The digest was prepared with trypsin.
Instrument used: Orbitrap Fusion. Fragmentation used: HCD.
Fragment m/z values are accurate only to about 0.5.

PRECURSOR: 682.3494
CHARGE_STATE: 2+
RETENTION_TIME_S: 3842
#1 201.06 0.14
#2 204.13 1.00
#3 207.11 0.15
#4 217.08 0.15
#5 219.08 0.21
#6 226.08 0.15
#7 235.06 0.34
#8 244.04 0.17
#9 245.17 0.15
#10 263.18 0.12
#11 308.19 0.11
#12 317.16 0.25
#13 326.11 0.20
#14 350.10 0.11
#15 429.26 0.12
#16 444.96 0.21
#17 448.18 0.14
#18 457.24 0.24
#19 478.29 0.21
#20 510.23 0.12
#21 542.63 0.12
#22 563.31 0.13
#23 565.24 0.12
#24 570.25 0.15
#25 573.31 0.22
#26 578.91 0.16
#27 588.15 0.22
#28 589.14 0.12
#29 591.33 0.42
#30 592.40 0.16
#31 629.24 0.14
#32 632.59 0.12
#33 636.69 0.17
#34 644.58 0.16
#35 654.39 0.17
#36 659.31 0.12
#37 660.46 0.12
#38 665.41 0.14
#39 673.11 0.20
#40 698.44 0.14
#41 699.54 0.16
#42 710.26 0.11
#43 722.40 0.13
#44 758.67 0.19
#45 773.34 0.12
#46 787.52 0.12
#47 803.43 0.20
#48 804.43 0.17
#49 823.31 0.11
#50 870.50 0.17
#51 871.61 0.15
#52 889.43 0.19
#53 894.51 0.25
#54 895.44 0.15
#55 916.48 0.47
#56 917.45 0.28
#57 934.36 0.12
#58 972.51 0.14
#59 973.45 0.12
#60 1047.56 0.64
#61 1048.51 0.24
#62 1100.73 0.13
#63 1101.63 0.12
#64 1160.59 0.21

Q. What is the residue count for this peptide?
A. Residues: 12.

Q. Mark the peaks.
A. 204.13 [y2]; 1047.56 [b9]; 916.48 [b8]; 591.33 [b5]; 235.06 [b2]; 917.45 [b8 isotope]; 317.16 [y3]; 1048.51 [b9 isotope]; 573.31 [b5-H2O]; 1160.59 [b10]; 478.29 [b4]; 803.43 [b7]; 592.40 [b5 isotope]; 207.11 [a2]; 217.08 [b2-H2O]; 448.18 [y4]; 563.31 [a5]; 773.34 [y7]; 659.31 [y6-NH3]; 350.10 [b3]

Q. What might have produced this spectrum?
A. YADKLPDIMLGQ
Est. probability: 0.99

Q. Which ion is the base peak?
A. The signal at m/z 204.13 is annotated y2: the last 2 residues (GQ), charge 1+.

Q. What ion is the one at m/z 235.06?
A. At m/z 235.06: b2, corresponding to the first 2 residues (YA), charge 1+.